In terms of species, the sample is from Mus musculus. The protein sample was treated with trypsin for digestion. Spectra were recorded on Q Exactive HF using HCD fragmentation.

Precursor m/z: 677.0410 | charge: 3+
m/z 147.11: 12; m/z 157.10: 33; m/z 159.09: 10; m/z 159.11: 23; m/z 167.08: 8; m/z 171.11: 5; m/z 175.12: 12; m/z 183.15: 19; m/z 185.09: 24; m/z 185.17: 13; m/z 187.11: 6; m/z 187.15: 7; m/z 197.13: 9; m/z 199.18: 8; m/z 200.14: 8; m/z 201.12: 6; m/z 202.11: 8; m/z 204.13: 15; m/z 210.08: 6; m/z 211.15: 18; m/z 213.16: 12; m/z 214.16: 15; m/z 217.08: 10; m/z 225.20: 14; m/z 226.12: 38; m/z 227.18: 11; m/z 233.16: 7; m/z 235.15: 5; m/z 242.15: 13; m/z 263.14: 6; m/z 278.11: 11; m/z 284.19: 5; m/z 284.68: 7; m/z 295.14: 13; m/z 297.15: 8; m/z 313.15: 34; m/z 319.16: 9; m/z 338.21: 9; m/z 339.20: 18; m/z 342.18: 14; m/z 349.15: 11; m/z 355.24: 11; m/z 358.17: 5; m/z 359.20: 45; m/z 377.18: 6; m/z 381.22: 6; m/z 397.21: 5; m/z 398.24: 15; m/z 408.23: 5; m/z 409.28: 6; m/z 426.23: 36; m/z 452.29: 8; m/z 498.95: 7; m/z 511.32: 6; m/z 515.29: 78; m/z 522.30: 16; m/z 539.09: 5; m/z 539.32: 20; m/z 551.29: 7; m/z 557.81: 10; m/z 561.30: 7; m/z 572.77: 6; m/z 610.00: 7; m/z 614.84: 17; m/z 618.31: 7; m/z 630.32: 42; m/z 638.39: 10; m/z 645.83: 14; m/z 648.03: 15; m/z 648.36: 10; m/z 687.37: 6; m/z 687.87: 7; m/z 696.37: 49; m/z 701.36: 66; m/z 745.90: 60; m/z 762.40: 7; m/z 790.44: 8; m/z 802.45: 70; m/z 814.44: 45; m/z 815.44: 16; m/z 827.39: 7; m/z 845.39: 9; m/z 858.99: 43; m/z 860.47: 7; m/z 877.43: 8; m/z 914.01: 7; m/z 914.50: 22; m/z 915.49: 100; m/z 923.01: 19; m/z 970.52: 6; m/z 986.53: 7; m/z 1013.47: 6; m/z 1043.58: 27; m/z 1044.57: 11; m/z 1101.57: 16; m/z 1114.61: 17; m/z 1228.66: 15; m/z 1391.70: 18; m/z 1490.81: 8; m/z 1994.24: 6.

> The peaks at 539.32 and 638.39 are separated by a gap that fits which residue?
Between the peaks lies a gap of 99.07, matching valine (V), for which the residue mass is 99.07.

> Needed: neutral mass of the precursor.
M = (m/z − 1.00728) × 3 = 2028.101 Da.

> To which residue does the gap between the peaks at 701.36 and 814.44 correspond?
A gap of 113.08 fits leucine or isoleucine (L/I), residue mass 113.08.

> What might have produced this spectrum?
SPQLLVYNAKTLADGVPSR
Confidence: very strong

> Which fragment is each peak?
ion	m/z
b8	915.49
y5	515.29
y15²⁺	802.45
y7	701.36
y14²⁺	745.90
y13²⁺	696.37
y3	359.20
y8	814.44
y16²⁺	858.99
y6	630.32
internal PQ	226.12
b4	426.23
b3	313.15
a2	157.10
y10	1043.58
b2	185.09
y17-NH3²⁺	914.50
b5	539.32
y17²⁺	923.01
internal PQL	339.20
y12²⁺	614.84
y10²⁺	522.30
internal QL-CO	214.16
a4	398.24
y18³⁺	648.03
y12	1228.66
y3-NH3	342.18
internal LV-CO	185.17
b3-H2O	295.14
internal QL	242.15
internal LV	213.16
y1	175.12
internal YN	278.11
internal QLL	355.24
internal LL	227.18
internal YNA	349.15
b10²⁺	557.81
b6	638.39
internal VP	197.13
internal PQLL	452.29
internal LL-CO	199.18
y14	1490.81
b2-H2O	167.08
internal AK	200.14
b9	986.53
y17-H2O²⁺	914.01
internal VYN	377.18
internal VY	263.14
internal VY-CO	235.15
b4-H2O	408.23